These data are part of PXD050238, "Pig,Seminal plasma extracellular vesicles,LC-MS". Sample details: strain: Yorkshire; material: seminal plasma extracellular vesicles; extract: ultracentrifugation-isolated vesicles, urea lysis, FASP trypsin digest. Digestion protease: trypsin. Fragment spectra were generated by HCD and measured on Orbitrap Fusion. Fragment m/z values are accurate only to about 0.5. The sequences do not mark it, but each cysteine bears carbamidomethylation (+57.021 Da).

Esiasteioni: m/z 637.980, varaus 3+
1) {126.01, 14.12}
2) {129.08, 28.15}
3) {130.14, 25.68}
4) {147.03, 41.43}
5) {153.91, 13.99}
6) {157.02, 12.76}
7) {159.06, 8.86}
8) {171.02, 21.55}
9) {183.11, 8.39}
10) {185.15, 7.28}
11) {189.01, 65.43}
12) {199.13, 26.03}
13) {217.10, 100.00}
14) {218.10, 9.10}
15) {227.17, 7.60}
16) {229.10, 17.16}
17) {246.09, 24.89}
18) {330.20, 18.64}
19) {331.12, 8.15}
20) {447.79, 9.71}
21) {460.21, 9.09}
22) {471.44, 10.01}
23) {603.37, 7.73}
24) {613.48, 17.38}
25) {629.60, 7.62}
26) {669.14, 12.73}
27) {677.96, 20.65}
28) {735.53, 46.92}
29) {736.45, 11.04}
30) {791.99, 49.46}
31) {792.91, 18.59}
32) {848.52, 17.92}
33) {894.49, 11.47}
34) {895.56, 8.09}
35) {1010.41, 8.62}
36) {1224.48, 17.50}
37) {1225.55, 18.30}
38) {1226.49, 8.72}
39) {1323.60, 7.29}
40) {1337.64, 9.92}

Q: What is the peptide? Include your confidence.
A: SEILDESEDYRDTIVK
Est. probability: 99%
Not ruled out: none close

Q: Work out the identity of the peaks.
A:
129.08: y(1)-18
147.03: y(1)
189.01: a(2)
199.13: b(2)-18
217.10: b(2)
229.10: y(2)-17
246.09: y(2)
330.20: b(3)
447.79: y(7)^2+
460.21: y(4)
613.48: y(10)^2+
677.96: y(11)^2+
735.53: y(12)^2+
791.99: y(13)^2+
848.52: y(14)^2+
894.49: y(7)
895.56: y(7) 13C
1225.55: y(10)
1226.49: y(10) 13C
1337.64: b(11)

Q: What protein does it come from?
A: Metal transporter (CNNM3, A0A5G2QZI1), residues 485 to 500 (shared; other genes: 11).

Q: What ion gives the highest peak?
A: The peak at m/z 217.10 comes from b(2), that is, the first 2 residues (SE), charge 1+.

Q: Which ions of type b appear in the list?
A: b2, b3 and b11.